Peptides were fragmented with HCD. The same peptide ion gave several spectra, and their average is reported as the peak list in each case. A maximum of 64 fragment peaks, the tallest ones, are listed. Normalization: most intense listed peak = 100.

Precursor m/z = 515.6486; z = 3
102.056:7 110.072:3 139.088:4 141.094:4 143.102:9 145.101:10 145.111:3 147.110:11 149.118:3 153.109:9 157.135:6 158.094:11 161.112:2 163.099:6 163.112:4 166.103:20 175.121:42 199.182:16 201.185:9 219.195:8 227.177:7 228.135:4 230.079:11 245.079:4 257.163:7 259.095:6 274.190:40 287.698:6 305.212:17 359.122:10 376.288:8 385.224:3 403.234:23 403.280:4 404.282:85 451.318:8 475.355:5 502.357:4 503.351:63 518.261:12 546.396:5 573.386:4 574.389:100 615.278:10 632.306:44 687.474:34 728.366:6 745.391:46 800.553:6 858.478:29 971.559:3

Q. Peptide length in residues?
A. Residues: 11.

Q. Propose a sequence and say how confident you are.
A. [+304.2054]-VVAILLNDEVR, very high, 99%

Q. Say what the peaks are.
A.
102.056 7 Imm-E
110.072 3 ?
139.088 4 ?
141.094 4 ?
143.102 9 ?
145.101 10 ?
145.111 3 ?
147.110 11 ?
149.118 3 ?
153.109 9 ?
157.135 6 ?
158.094 11 y1-NH3
161.112 2 ?
163.099 6 ?
163.112 4 ?
166.103 20 ?
175.121 42 y1
199.182 16 internal IL-CO
201.185 9 ?
219.195 8 ?
227.177 7 internal IL
228.135 4 internal LN
230.079 11 internal ND
245.079 4 internal DE
257.163 7 y2-NH3
259.095 6 ?
274.190 40 y2
287.698 6 ?
305.212 17 whole tag
359.122 10 internal NDE
376.288 8 a1
385.224 3 y3-H2O
403.234 23 y3
403.280 4 ?
404.282 85 b1
451.318 8 ?
475.355 5 a2
502.357 4 ?
503.351 63 b2
518.261 12 y4
546.396 5 a3
573.386 4 ?
574.389 100 b3
615.278 10 y5-NH3
632.306 44 y5
687.474 34 b4
728.366 6 y6-NH3
745.391 46 y6
800.553 6 b5
858.478 29 y7
971.559 3 y8

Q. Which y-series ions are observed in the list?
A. y1, y2, y3, y4, y5, y6, y7 and y8.

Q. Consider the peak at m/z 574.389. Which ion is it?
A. The ion observed at m/z 574.389 is b3. It represents the first 3 residues (VVA), charge 1+.